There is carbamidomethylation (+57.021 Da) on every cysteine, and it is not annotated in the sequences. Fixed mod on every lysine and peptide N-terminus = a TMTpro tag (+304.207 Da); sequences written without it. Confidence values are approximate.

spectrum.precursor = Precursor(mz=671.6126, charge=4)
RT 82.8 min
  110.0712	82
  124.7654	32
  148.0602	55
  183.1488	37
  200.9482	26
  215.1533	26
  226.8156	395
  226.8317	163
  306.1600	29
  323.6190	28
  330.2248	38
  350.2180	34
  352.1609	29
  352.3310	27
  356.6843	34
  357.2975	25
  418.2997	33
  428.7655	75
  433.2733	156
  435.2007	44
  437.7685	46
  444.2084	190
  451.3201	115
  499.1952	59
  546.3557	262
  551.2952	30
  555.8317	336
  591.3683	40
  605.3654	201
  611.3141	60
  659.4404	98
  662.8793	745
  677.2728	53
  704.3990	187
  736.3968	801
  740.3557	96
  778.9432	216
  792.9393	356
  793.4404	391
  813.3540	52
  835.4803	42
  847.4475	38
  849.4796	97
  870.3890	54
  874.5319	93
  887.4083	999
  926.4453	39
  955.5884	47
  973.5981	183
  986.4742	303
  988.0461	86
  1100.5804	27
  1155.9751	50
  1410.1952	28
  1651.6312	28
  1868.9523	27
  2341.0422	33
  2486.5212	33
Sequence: QLINTVHVDM[Oxidation]LIVPLRDEEE (prob. 99%)
Molecular formula: C111[13C]7H196N28[15N]2O38S
Explained intensity: 73%
Order not fixed by the main ion series: N4-T5, P14-L15, R16-E19
Assigned peaks: 148.0602 (y1 +E), 677.2728 (y5), 887.4083 (y7 +PL), 444.2084 (y7^2+), 986.4742 (y8 +V), 433.2733 (b1 +Q), 546.3557 (b2 +L), 659.4404 (b3 +I), 874.5319 (b5 +NT), 973.5981 (b6 +V), 555.8317 (b7^2+ +H), 605.3654 (b8^2+ +V), 662.8793 (b9^2+ +D), 736.3968 (b10^2+ +M[Oxidation]), 792.9393 (b11^2+ +L), 849.4796 (b12^2+ +I), 870.3890 (y7-NH3), 435.2007 (y7-H2O^2+), 955.5884 (b6-H2O), 352.1609 (int(HVD)), 499.1952 (int(HVDM[Oxidation])), 611.3141 (int(PLRDE)), 740.3557 (int(PLRDEE)), 110.0712 (imm H), 793.4404 (b11^2+ isotope)

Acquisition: The digesting enzyme was trypsin. Tandem mass spectra were obtained on Orbitrap Fusion Lumos.